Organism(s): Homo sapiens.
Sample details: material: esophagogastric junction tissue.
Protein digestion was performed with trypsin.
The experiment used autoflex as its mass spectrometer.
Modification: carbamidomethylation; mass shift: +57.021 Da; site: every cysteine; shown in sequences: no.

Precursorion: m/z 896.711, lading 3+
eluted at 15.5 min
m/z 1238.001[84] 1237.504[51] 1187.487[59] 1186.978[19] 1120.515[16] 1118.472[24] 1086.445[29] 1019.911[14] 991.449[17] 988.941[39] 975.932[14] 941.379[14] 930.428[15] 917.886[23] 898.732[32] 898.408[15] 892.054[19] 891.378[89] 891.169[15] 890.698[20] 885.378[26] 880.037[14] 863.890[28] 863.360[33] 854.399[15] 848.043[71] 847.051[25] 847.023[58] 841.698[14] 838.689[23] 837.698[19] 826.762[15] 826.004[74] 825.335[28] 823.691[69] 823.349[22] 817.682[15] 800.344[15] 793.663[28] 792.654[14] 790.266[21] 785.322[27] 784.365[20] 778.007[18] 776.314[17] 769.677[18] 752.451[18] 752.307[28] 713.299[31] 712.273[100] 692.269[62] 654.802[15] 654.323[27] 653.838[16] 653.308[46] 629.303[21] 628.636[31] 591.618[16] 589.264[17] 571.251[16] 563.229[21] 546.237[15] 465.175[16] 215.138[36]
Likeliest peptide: TLTSGGHAEHEGKPYCNHPCYAAM
Estimated confidence: 0.90
Also possible: n/a
Modifications: only the fixed ones
Molecular formula: C113H166N34O37S3
Explained intensity: 36%
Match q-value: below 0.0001
Source protein: Cysteine-rich protein 1 (CRIP1, P50238)
Residues: 37-60
Species: Homo sapiens
Labelled peaks: 215.138 b2; 563.229 internal PCYAA; 589.264 b12(2+); 653.308 b13(2+); 654.323 b7; 692.269 y11(2+); 712.273 y6; 776.314 y13-NH3(2+); 825.335 y22(3+); 854.399 b9; 890.698 parent-H2O(3+); 917.886 y15(2+); 988.941 b18(2+); 991.449 b10; 1086.445 y18(2+); 1120.515 b11; 1186.978 y21(2+); 1237.504 y22(2+); 1238.001 y22(2+) M+1